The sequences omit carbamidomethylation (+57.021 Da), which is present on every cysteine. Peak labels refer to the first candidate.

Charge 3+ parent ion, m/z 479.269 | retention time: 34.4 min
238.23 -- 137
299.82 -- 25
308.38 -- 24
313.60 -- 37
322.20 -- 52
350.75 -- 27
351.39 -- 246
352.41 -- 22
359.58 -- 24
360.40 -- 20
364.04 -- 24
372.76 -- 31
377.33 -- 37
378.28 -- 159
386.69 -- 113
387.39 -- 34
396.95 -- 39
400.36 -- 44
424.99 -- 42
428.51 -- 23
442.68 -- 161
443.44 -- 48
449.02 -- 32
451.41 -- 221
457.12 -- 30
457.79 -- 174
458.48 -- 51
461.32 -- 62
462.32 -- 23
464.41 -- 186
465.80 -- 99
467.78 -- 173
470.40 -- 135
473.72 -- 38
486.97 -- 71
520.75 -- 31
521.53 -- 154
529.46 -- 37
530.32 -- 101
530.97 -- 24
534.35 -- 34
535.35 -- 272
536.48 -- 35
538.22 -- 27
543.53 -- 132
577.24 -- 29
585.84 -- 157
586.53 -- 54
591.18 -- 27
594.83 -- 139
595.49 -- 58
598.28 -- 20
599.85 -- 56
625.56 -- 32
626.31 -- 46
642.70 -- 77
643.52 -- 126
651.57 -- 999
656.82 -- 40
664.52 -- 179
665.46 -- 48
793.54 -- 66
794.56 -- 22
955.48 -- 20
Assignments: 238.23 -> y2 +GR[Label:13C(6)], 351.39 -> y3 +L, 464.41 -> y4 +L, 535.35 -> y5 +A, 664.52 -> y6 +E, 793.54 -> y7 +E, 465.80 -> y8²⁺ +H, 530.32 -> y9²⁺ +E, 594.83 -> y10²⁺ +E, 651.57 -> y11²⁺ +L, 377.33 -> b3 +K[Label:13C(6)]LE, 643.52 -> b5 +EH, 386.69 -> b6²⁺ +E, 451.41 -> b7²⁺ +E, 486.97 -> b8²⁺ +A, 543.53 -> b9²⁺ +L, 599.85 -> b10²⁺ +L, 521.53 -> y9-H2O²⁺, 585.84 -> y10-H2O²⁺, 352.41 -> y3 13C, 536.48 -> y5 13C, 665.46 -> y6 13C, 794.56 -> y7 13C
Best match: K[Label:13C(6)]LEEHEEALLGR[Label:13C(6)]
Confidence in the match: 0.99
Chemical formula: C49[13C]12H102N18O21
Share of listed intensity explained: 63%
Source protein: Golgb1 protein (Golgb1, B2RWW2)
Protein positions: 268-279
Organism: Mus musculus
Order not fixed by the main ion series: G11-R12

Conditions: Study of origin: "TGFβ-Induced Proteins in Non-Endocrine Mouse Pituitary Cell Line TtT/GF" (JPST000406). This one is from Mus musculus. Experimental condition: strain: TtT/GF; material: cultured cells; silac mix: vehicle (light) and TGFβ (heavy); fraction: fraction 6. The protein sample was treated with trypsin for digestion. The instrument was LTQ Orbitrap. MS2 resolution: low (0.5 m/z tolerance).